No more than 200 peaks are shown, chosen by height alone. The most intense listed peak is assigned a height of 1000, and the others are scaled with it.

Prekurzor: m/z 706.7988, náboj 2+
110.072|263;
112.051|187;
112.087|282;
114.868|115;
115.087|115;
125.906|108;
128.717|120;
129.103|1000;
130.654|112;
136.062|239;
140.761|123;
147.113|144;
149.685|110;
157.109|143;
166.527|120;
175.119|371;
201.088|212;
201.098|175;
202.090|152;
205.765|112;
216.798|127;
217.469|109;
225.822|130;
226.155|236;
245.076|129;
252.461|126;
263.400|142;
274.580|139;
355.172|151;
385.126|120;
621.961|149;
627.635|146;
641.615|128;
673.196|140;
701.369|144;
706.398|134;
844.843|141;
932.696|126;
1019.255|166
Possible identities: unknown

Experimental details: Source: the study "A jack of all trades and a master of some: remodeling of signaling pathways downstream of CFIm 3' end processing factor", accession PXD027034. The sample originates from Homo sapiens. Conditions of this sample: material: cultured cells (cell line). Spectra from Q Exactive HF.